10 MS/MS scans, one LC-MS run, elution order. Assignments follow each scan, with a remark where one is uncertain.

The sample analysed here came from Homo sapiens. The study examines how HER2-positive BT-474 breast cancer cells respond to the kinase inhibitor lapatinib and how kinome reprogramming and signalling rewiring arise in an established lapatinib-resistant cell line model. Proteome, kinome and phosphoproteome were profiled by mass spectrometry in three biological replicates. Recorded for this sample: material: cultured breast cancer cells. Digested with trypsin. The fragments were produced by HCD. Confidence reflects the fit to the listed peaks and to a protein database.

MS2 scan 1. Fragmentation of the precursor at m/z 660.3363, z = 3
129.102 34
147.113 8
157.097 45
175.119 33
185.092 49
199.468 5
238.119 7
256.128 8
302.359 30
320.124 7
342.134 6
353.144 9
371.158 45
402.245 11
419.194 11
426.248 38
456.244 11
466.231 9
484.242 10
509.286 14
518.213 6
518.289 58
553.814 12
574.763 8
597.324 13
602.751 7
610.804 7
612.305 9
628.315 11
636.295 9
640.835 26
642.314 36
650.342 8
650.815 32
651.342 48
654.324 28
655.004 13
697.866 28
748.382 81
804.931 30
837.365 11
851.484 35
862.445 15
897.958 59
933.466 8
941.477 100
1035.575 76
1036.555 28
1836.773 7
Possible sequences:
1. PSADLTNSSAPSPSHKVQR (prob. 0.99)
Modified residues: none; Formula: C82H135N27O30; Calculated mass: 1977.9868 Da; Matched intensity: 71%; Bonds covered: 13 of 18; Protein match: Serine/threonine-protein kinase MARK2 (MARK2, Q7KZI7); Residues: 379-397
Identified fragments:
129.102 34 unknown
147.113 8 unknown
157.097 45 a2
175.119 33 y1
185.092 49 b2
199.468 5 unknown
238.119 7 b3-H2O
256.128 8 b3
302.359 30 unknown
320.124 7 unknown
342.134 6 unknown
353.144 9 b4-H2O
371.158 45 b4
402.245 11 y3
419.194 11 unknown
426.248 38 y7^2
456.244 11 a5
466.231 9 b5-H2O
484.242 10 b5
509.286 14 y9-H2O^2
518.213 6 unknown
518.289 58 y9^2
553.814 12 y10^2
574.763 8 unknown
597.324 13 y11^2
602.751 7 unknown
610.804 7 unknown
612.305 9 unknown
628.315 11 unknown
636.295 9 unknown
640.835 26 y12^2
642.314 36 unknown
650.342 8 unknown
650.815 32 unknown
651.342 48 unknown
654.324 28 p-H2O^3
655.004 13 unknown
697.866 28 y13^2
748.382 81 y14^2
804.931 30 y15^2
837.365 11 unknown
851.484 35 y7
862.445 15 y16^2
897.958 59 y17^2
933.466 8 unknown
941.477 100 y18^2
1035.575 76 y9
1036.555 28 unknown
1836.773 7 unknown

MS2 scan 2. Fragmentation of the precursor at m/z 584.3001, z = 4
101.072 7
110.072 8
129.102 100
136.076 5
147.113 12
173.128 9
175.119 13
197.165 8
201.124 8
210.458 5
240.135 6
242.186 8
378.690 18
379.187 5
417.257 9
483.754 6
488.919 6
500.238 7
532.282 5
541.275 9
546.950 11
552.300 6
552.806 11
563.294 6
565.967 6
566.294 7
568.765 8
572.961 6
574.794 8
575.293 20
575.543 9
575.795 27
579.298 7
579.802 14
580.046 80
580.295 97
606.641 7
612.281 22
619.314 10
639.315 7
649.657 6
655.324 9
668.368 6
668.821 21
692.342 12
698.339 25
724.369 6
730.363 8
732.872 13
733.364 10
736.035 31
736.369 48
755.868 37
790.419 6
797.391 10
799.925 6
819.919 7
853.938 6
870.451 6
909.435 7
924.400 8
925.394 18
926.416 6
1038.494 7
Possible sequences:
1. KLEEQLEKISHQDHSDKNR (prob. 0.99)
Modified residues: none; Formula: C97H160N32O35; Calculated mass: 2333.1724 Da; Matched intensity: 53%; Bonds covered: 15 of 18; Protein match: Citron Rho-interacting kinase (CIT, O14578); Residues: 832-850
Identified fragments:
101.072 7 imm. Q
110.072 8 imm. H
129.102 100 unknown
136.076 5 unknown
147.113 12 unknown
173.128 9 unknown
175.119 13 y1
197.165 8 unknown
201.124 8 unknown
210.458 5 unknown
240.135 6 unknown
242.186 8 b2
378.690 18 y6^2
379.187 5 unknown
417.257 9 y3
483.754 6 unknown
488.919 6 y12^3
500.238 7 y8^2
532.282 5 y4
541.275 9 unknown
546.950 11 unknown
552.300 6 unknown
552.806 11 unknown
563.294 6 unknown
565.967 6 unknown
566.294 7 unknown
568.765 8 y9^2
572.961 6 unknown
574.794 8 unknown
575.293 20 unknown
575.543 9 unknown
575.795 27 unknown
579.298 7 unknown
579.802 14 p-H2O^4
580.046 80 p-NH3^4
580.295 97 p-NH3^4 isotope
606.641 7 unknown
612.281 22 y10^2
619.314 10 y5
639.315 7 unknown
649.657 6 unknown
655.324 9 y16^3
668.368 6 b11^2
668.821 21 y11^2
692.342 12 unknown
698.339 25 y17^3
724.369 6 unknown
730.363 8 unknown
732.872 13 y12^2
733.364 10 unknown
736.035 31 y18^3
736.369 48 y18^3 isotope
755.868 37 unknown
790.419 6 unknown
797.391 10 y13^2
799.925 6 unknown
819.919 7 unknown
853.938 6 y14^2
870.451 6 b7
909.435 7 unknown
924.400 8 unknown
925.394 18 unknown
926.416 6 unknown
1038.494 7 y17-NH3^2

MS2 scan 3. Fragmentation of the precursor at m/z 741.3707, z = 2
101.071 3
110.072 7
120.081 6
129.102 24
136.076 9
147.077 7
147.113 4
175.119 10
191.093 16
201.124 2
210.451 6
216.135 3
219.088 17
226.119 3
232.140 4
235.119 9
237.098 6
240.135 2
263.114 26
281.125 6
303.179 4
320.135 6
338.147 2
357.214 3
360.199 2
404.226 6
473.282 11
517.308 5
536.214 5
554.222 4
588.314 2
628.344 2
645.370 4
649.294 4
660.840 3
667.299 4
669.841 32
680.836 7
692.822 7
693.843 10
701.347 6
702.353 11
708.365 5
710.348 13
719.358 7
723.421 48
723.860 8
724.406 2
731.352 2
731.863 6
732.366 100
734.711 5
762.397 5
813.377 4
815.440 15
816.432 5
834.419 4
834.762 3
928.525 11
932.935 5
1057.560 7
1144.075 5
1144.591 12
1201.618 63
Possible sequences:
1. (ac)-THGSEIINDLQGR (prob. 0.99)
Modified residues: acetylation on the N-terminus; Formula: C61H100N20O23; Calculated mass: 1480.7270 Da; Matched intensity: 54%; Bonds covered: 12 of 12; Protein match: Rho-associated protein kinase 2 (ROCK2, O75116); Residues: 635-647
Identified fragments:
101.071 3 imm. Q
110.072 7 imm. H
120.081 6 unknown
129.102 24 unknown
136.076 9 unknown
147.077 7 unknown
147.113 4 unknown
175.119 10 y1
191.093 16 unknown
201.124 2 unknown
210.451 6 unknown
216.135 3 unknown
219.088 17 unknown
226.119 3 unknown
232.140 4 y2
235.119 9 unknown
237.098 6 unknown
240.135 2 unknown
263.114 26 b2-H2O
281.125 6 b2
303.179 4 unknown
320.135 6 b3-H2O
338.147 2 b3
357.214 3 unknown
360.199 2 y3
404.226 6 unknown
473.282 11 y4
517.308 5 unknown
536.214 5 b5-H2O
554.222 4 b5
588.314 2 y5
628.344 2 unknown
645.370 4 unknown
649.294 4 b6-H2O
660.840 3 y12-H2O^2
667.299 4 b6
669.841 32 y12^2
680.836 7 unknown
692.822 7 unknown
693.843 10 unknown
701.347 6 unknown
702.353 11 y6
708.365 5 unknown
710.348 13 unknown
719.358 7 unknown
723.421 48 unknown
723.860 8 unknown
724.406 2 unknown
731.352 2 unknown
731.863 6 unknown
732.366 100 p-H2O^2
734.711 5 unknown
762.397 5 unknown
813.377 4 unknown
815.440 15 y7
816.432 5 unknown
834.419 4 unknown
834.762 3 unknown
928.525 11 y8
932.935 5 unknown
1057.560 7 y9
1144.075 5 unknown
1144.591 12 y10
1201.618 63 y11

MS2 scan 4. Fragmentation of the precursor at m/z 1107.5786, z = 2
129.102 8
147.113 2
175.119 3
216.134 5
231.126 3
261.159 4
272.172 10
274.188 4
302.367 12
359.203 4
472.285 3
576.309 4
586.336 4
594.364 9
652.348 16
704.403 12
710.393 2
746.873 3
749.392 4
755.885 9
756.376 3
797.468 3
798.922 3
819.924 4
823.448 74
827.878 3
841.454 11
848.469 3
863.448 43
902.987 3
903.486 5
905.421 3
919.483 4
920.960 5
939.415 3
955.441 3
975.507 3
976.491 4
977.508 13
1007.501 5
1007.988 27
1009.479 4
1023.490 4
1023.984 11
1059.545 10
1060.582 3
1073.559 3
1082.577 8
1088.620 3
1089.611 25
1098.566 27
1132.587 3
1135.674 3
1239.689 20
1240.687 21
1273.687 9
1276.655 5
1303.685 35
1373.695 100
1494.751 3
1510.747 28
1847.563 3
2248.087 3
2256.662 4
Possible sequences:
1. LFLDSKHPGHYAVYNLSPR (prob. 0.99)
Modified residues: none; Formula: C103H152N28O27; Calculated mass: 2213.1382 Da; Matched intensity: 58%; Bonds covered: 16 of 18; Protein match: Cyclin-G-associated kinase (GAK, O14976); Residues: 440-458
Identified fragments:
129.102 8 unknown
147.113 2 unknown
175.119 3 y1
216.134 5 int SK
231.126 3 unknown
261.159 4 b2
272.172 10 y2
274.188 4 unknown
302.367 12 unknown
359.203 4 y3
472.285 3 y4
576.309 4 b5
586.336 4 y5
594.364 9 unknown
652.348 16 unknown
704.403 12 b6
710.393 2 unknown
746.873 3 y13-H2O^2
749.392 4 y6
755.885 9 y13^2
756.376 3 unknown
797.468 3 unknown
798.922 3 unknown
819.924 4 y14^2
823.448 74 b7-H2O
827.878 3 unknown
841.454 11 b7
848.469 3 y7
863.448 43 y15^2
902.987 3 unknown
903.486 5 unknown
905.421 3 unknown
919.483 4 y8
920.960 5 y16^2
939.415 3 unknown
955.441 3 unknown
975.507 3 unknown
976.491 4 unknown
977.508 13 y17^2
1007.501 5 unknown
1007.988 27 unknown
1009.479 4 unknown
1023.490 4 unknown
1023.984 11 unknown
1059.545 10 unknown
1060.582 3 unknown
1073.559 3 unknown
1082.577 8 y9
1088.620 3 unknown
1089.611 25 unknown
1098.566 27 p-H2O^2
1132.587 3 b10
1135.674 3 unknown
1239.689 20 unknown
1240.687 21 unknown
1273.687 9 unknown
1276.655 5 y11
1303.685 35 unknown
1373.695 100 y12
1494.751 3 unknown
1510.747 28 y13
1847.563 3 unknown
2248.087 3 unknown
2256.662 4 unknown

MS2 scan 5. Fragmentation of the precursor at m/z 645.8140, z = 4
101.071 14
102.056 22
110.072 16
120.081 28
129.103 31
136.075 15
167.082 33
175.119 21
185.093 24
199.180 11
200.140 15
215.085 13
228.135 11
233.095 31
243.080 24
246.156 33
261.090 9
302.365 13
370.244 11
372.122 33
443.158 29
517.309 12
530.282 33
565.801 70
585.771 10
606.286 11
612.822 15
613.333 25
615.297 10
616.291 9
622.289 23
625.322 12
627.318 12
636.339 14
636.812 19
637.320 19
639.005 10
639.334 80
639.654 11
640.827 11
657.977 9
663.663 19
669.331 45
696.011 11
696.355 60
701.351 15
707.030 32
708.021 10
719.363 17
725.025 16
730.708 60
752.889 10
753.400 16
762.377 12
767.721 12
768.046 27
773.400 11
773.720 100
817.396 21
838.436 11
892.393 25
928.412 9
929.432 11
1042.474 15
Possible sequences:
1. EMEAIRTDNQNFASQLREAEAR with an M+1 precursor (prob. 0.90)
Modified residues: none; Formula: C105H171N35O39S; Calculated mass: 2578.2194 Da; Matched intensity: 54%; Bonds covered: 10 of 21; Protein match: Myotonin-protein kinase (DMPK, Q09013); Residues: 488-509
Identified fragments:
101.071 14 imm. Q
102.056 22 a1
110.072 16 unknown
120.081 28 imm. F
129.103 31 unknown
136.075 15 unknown
167.082 33 unknown
175.119 21 y1
185.093 24 unknown
199.180 11 unknown
200.140 15 unknown
215.085 13 unknown
228.135 11 unknown
233.095 31 a2
243.080 24 b2-H2O
246.156 33 y2
261.090 9 b2
302.365 13 unknown
370.244 11 unknown
372.122 33 b3-H2O
443.158 29 b4-H2O
517.309 12 unknown
530.282 33 y9^2
565.801 70 y10^2
585.771 10 b10-H2O^2
606.286 11 unknown
612.822 15 unknown
613.333 25 unknown
615.297 10 unknown
616.291 9 unknown
622.289 23 unknown
625.322 12 unknown
627.318 12 unknown
636.339 14 unknown
636.812 19 unknown
637.320 19 unknown
639.005 10 unknown
639.334 80 y11^2
639.654 11 unknown
640.827 11 unknown
657.977 9 unknown
663.663 19 unknown
669.331 45 y17^3
696.011 11 unknown
696.355 60 y12^2
701.351 15 unknown
707.030 32 y18^3
708.021 10 unknown
719.363 17 unknown
725.025 16 unknown
730.708 60 y19^3
752.889 10 unknown
753.400 16 unknown
762.377 12 unknown
767.721 12 unknown
768.046 27 unknown
773.400 11 unknown
773.720 100 y20^3
817.396 21 unknown
838.436 11 unknown
892.393 25 unknown
928.412 9 b8-H2O
929.432 11 unknown
1042.474 15 b9-H2O

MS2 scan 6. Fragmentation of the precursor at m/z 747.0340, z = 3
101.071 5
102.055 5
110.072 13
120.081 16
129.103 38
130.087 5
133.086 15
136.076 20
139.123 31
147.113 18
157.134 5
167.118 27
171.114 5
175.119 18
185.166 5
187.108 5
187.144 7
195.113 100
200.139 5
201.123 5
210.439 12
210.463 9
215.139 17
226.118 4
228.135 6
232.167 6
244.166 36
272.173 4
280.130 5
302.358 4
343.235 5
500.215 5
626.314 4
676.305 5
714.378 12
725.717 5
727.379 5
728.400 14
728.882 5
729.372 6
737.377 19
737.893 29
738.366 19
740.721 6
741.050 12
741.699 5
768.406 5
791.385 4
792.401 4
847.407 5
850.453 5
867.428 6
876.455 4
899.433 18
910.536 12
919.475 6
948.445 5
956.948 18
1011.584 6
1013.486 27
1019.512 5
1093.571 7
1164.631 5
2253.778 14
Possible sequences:
1. (carb)-LGLDSEEDYYTPQKVDVPK (prob. 0.90)
Modified residues: carbamylation on the N-terminus; Formula: C99H151N23O36; Calculated mass: 2238.0692 Da; Matched intensity: 29%; Bonds covered: 8 of 18; Protein match: Serine/threonine-protein kinase Nek9 (NEK9, Q8TD19); Residues: 512-530
Identified fragments:
101.071 5 imm. Q
102.055 5 imm. E
110.072 13 unknown
120.081 16 unknown
129.103 38 a1
130.087 5 y1-NH3
133.086 15 unknown
136.076 20 imm. Y
139.123 31 unknown
147.113 18 y1
157.134 5 unknown
167.118 27 unknown
171.114 5 unknown
175.119 18 unknown
185.166 5 unknown
187.108 5 unknown
187.144 7 unknown
195.113 100 unknown
200.139 5 unknown
201.123 5 unknown
210.439 12 unknown
210.463 9 unknown
215.139 17 unknown
226.118 4 unknown
228.135 6 unknown
232.167 6 unknown
244.166 36 y2
272.173 4 unknown
280.130 5 unknown
302.358 4 unknown
343.235 5 y3
500.215 5 unknown
626.314 4 unknown
676.305 5 unknown
714.378 12 unknown
725.717 5 unknown
727.379 5 unknown
728.400 14 unknown
728.882 5 unknown
729.372 6 unknown
737.377 19 unknown
737.893 29 unknown
738.366 19 unknown
740.721 6 unknown
741.050 12 unknown
741.699 5 unknown
768.406 5 unknown
791.385 4 unknown
792.401 4 unknown
847.407 5 y14-NH3^2
850.453 5 unknown
867.428 6 unknown
876.455 4 unknown
899.433 18 y15^2
910.536 12 y8
919.475 6 unknown
948.445 5 unknown
956.948 18 y16^2
1011.584 6 y9
1013.486 27 y17^2
1019.512 5 unknown
1093.571 7 unknown
1164.631 5 unknown
2253.778 14 unknown

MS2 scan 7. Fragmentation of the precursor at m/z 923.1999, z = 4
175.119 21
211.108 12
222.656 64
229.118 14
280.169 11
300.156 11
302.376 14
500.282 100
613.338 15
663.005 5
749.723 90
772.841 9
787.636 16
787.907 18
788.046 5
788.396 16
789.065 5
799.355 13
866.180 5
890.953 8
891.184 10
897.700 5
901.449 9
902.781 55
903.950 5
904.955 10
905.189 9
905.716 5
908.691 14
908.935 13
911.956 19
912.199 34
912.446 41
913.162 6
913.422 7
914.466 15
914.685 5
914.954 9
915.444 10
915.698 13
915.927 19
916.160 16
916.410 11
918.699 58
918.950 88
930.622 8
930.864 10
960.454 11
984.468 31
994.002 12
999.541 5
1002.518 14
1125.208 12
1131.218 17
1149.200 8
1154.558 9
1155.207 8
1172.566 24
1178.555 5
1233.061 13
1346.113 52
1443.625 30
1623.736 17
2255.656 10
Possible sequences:
1. (ac)-SVAGGEIRGDTGGEDTAAPGRFSFSPEPTLEDIRR (prob. 0.90)
Modified residues: acetylation on the N-terminus; Formula: C156H245N47O57; Calculated mass: 3688.7717 Da; Matched intensity: 62%; Bonds covered: 11 of 34; Protein match: dCTP pyrophosphatase 1 (DCTPP1, Q9H773); Residues: 2-36
Identified fragments:
175.119 21 y1
211.108 12 b2-H2O
222.656 64 y3^2
229.118 14 b2
280.169 11 y4^2
300.156 11 b3
302.376 14 unknown
500.282 100 y8^2
613.338 15 y10^2
663.005 5 unknown
749.723 90 y20^3
772.841 9 b16^2
787.636 16 unknown
787.907 18 unknown
788.046 5 unknown
788.396 16 unknown
789.065 5 unknown
799.355 13 b17-H2O^2
866.180 5 unknown
890.953 8 unknown
891.184 10 unknown
897.700 5 unknown
901.449 9 unknown
902.781 55 y25^3
903.950 5 unknown
904.955 10 unknown
905.189 9 unknown
905.716 5 unknown
908.691 14 unknown
908.935 13 unknown
911.956 19 unknown
912.199 34 unknown
912.446 41 unknown
913.162 6 unknown
913.422 7 unknown
914.466 15 unknown
914.685 5 unknown
914.954 9 unknown
915.444 10 unknown
915.698 13 unknown
915.927 19 unknown
916.160 16 unknown
916.410 11 unknown
918.699 58 p-H2O^4
918.950 88 p-NH3^4
930.622 8 unknown
930.864 10 unknown
960.454 11 unknown
984.468 31 b10
994.002 12 y17-NH3^2
999.541 5 y8
1002.518 14 y17^2
1125.208 12 unknown
1131.218 17 unknown
1149.200 8 unknown
1154.558 9 y33^3
1155.207 8 unknown
1172.566 24 b34^3
1178.555 5 unknown
1233.061 13 b25^2
1346.113 52 b27^2
1443.625 30 b15
1623.736 17 b32^2
2255.656 10 unknown

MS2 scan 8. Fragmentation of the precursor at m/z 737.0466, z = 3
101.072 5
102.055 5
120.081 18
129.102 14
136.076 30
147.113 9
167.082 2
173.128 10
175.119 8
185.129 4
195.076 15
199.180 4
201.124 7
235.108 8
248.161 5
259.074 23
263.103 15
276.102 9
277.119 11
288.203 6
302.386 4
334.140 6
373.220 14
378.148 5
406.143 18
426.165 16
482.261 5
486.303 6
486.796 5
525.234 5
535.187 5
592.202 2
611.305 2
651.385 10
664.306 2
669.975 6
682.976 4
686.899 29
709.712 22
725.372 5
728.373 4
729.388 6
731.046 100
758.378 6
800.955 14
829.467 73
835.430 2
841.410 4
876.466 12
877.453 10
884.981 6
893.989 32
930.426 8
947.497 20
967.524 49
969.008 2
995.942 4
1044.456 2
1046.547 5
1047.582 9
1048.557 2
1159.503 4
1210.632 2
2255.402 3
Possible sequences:
1. QM(ox)FEGEVASLEALRSTGLVR (prob. 0.90)
Modified residues: oxidation on M2; Formula: C94H157N27O32S; Calculated mass: 2208.1209 Da; Matched intensity: 58%; Bonds covered: 7 of 19; Protein match: Fructosamine-3-kinase (FN3K, Q9H479); Residues: 50-69
Identified fragments:
101.072 5 a1
102.055 5 imm. E
120.081 18 imm. F
129.102 14 unknown
136.076 30 unknown
147.113 9 unknown
167.082 2 unknown
173.128 10 int SL-CO
175.119 8 y1
185.129 4 int AL
195.076 15 unknown
199.180 4 unknown
201.124 7 int SL
235.108 8 unknown
248.161 5 unknown
259.074 23 b2-NH3
263.103 15 unknown
276.102 9 b2
277.119 11 int FE
288.203 6 unknown
302.386 4 unknown
334.140 6 int FEG
373.220 14 unknown
378.148 5 unknown
406.143 18 b3-NH3
426.165 16 unknown
482.261 5 unknown
486.303 6 unknown
486.796 5 unknown
525.234 5 unknown
535.187 5 b4-NH3
592.202 2 unknown
611.305 2 unknown
651.385 10 y12^2
664.306 2 unknown
669.975 6 unknown
682.976 4 unknown
686.899 29 y13^2
709.712 22 unknown
725.372 5 unknown
728.373 4 unknown
729.388 6 unknown
731.046 100 p-H2O^3
758.378 6 unknown
800.955 14 y15^2
829.467 73 y16^2
835.430 2 unknown
841.410 4 unknown
876.466 12 unknown
877.453 10 unknown
884.981 6 y17-H2O^2
893.989 32 y17^2
930.426 8 unknown
947.497 20 unknown
967.524 49 y18^2
969.008 2 unknown
995.942 4 unknown
1044.456 2 unknown
1046.547 5 unknown
1047.582 9 unknown
1048.557 2 unknown
1159.503 4 unknown
1210.632 2 unknown
2255.402 3 unknown

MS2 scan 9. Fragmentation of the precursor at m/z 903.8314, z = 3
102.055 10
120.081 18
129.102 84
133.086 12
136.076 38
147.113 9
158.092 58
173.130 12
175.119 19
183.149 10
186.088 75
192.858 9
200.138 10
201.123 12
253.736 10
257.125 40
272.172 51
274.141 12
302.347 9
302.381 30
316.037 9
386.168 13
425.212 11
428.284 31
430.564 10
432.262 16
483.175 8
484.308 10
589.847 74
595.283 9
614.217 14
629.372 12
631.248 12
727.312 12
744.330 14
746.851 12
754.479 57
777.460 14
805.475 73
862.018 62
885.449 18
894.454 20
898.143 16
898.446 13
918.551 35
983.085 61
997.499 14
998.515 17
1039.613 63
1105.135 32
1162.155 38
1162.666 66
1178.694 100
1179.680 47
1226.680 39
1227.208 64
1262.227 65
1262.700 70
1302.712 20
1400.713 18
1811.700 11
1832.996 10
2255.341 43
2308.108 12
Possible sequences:
1. NAAENMLEILGFKVPQAQPTKPALK with an M+1 precursor (prob. 0.90)
Modified residues: none; Formula: C122H202N32O35S; Calculated mass: 2707.4731 Da; Matched intensity: 63%; Bonds covered: 13 of 24; Protein match: Double-stranded RNA-binding protein Staufen homolog 1 (STAU1, O95793); Residues: 343-367
Identified fragments:
102.055 10 imm. E
120.081 18 imm. F
129.102 84 y1-H2O
133.086 12 unknown
136.076 38 unknown
147.113 9 y1
158.092 58 a2
173.130 12 unknown
175.119 19 unknown
183.149 10 unknown
186.088 75 b2
192.858 9 unknown
200.138 10 unknown
201.123 12 unknown
253.736 10 unknown
257.125 40 b3
272.172 51 unknown
274.141 12 unknown
302.347 9 unknown
302.381 30 unknown
316.037 9 unknown
386.168 13 b4
425.212 11 int PQAQ
428.284 31 y4
430.564 10 unknown
432.262 16 int GFKV
483.175 8 b5-NH3
484.308 10 unknown
589.847 74 y11^2
595.283 9 unknown
614.217 14 b6-NH3
629.372 12 unknown
631.248 12 b6
727.312 12 b7-NH3
744.330 14 b7
746.851 12 unknown
754.479 57 y7
777.460 14 unknown
805.475 73 y15^2
862.018 62 y16^2
885.449 18 unknown
894.454 20 unknown
898.143 16 unknown
898.446 13 unknown
918.551 35 y17^2
983.085 61 y18^2
997.499 14 unknown
998.515 17 unknown
1039.613 63 y19^2
1105.135 32 y20^2
1162.155 38 y21^2
1162.666 66 y21^2 isotope
1178.694 100 y11
1179.680 47 unknown
1226.680 39 y22^2
1227.208 64 unknown
1262.227 65 y23^2
1262.700 70 unknown
1302.712 20 unknown
1400.713 18 unknown
1811.700 11 unknown
1832.996 10 unknown
2255.341 43 unknown
2308.108 12 unknown

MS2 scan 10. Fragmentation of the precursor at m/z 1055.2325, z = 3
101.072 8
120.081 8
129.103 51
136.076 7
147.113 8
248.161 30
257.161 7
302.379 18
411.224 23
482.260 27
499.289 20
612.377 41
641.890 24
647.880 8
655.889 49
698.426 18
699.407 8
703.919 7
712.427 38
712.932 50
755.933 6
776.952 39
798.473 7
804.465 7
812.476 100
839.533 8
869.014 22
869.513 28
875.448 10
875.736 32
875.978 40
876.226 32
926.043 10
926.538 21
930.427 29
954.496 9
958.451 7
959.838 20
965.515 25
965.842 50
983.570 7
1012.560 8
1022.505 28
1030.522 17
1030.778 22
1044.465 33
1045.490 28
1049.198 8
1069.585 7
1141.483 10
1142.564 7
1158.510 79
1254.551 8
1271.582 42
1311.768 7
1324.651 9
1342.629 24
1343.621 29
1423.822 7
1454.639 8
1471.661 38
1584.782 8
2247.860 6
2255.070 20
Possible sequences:
1. (ac)-ARKQEIIKVTEQLIEAINNGDFEAYTK (prob. 0.65)
2. ARKQEIIK(ac)VTEQLIEAINNGDFEAYTK (prob. 0.15)
3. ARK(ac)QEIIKVTEQLIEAINNGDFEAYTK (prob. 0.05)
The fragments leave the site open.
Protein match: Calcium/calmodulin-dependent protein kinase type II subunit delta (CAMK2D, Q13557); Residues: 345-371
Identified fragments (top candidate):
101.072 8 imm. Q
120.081 8 imm. F
129.103 51 y1-H2O
136.076 7 imm. Y
147.113 8 y1
248.161 30 y2
257.161 7 unknown
302.379 18 unknown
411.224 23 y3
482.260 27 y4
499.289 20 int KQEI
612.377 41 unknown
641.890 24 unknown
647.880 8 unknown
655.889 49 unknown
698.426 18 unknown
699.407 8 unknown
703.919 7 unknown
712.427 38 unknown
712.932 50 unknown
755.933 6 unknown
776.952 39 unknown
798.473 7 unknown
804.465 7 unknown
812.476 100 unknown
839.533 8 unknown
869.014 22 unknown
869.513 28 unknown
875.448 10 unknown
875.736 32 unknown
875.978 40 unknown
876.226 32 unknown
926.043 10 unknown
926.538 21 unknown
930.427 29 y8
954.496 9 unknown
958.451 7 unknown
959.838 20 unknown
965.515 25 y25^3
965.842 50 y25^3 isotope
983.570 7 unknown
1012.560 8 unknown
1022.505 28 unknown
1030.522 17 unknown
1030.778 22 unknown
1044.465 33 y9
1045.490 28 unknown
1049.198 8 unknown
1069.585 7 unknown
1141.483 10 y10-NH3
1142.564 7 unknown
1158.510 79 y10
1254.551 8 y11-NH3
1271.582 42 y11
1311.768 7 unknown
1324.651 9 unknown
1342.629 24 y12
1343.621 29 unknown
1423.822 7 unknown
1454.639 8 y13-NH3
1471.661 38 y13
1584.782 8 y14
2247.860 6 unknown
2255.070 20 unknown